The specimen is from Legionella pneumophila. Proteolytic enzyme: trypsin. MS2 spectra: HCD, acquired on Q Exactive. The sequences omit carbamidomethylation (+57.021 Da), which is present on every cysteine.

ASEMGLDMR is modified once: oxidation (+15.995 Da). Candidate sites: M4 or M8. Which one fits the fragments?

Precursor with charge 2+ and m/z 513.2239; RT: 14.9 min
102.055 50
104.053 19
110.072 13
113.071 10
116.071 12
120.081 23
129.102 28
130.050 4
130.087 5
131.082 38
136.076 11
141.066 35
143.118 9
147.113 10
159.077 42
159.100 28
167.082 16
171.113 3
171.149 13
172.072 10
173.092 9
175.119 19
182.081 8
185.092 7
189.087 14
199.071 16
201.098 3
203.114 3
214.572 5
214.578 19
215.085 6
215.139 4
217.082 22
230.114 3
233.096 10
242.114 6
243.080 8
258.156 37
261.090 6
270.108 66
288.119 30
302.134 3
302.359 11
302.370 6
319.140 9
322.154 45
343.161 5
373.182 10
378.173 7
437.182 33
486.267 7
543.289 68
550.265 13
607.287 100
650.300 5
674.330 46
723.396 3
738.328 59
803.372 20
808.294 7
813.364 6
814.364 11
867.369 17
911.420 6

Ion(s) y2+ at 322.154, y3+ at 437.182 and y5+ at 607.287: match for M8, no match for M4. The modification sits at M8, so the peptide is ASEMGLDM(ox)R.

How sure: 99%
Interpreted peaks: 102.055 (imm(E)) | 104.053 (imm(M)) | 131.082 (a2+) | 141.066 (b2-H2O+) | 143.118 (internal GL-CO) | 159.077 (b2+) | 171.113 (internal GL) | 175.119 (y1+) | 189.087 (internal SE-CO) | 199.071 (internal SE-H2O) | 217.082 (internal SE) | 233.096 (internal EM-CO) | 243.080 (internal EM-H2O) | 258.156 (y2-CH4SO+) | 261.090 (internal EM) | 270.108 (b3-H2O+) | 288.119 (b3+) | 322.154 (y2+) | 373.182 (y3-CH4SO+) | 437.182 (y3+) | 486.267 (y4-CH4SO+) | 543.289 (y5-CH4SO+) | 550.265 (y4+) | 607.287 (y5+) | 674.330 (y6-CH4SO+) | 738.328 (y6+) | 803.372 (y7-CH4SO+) | 867.369 (y7+)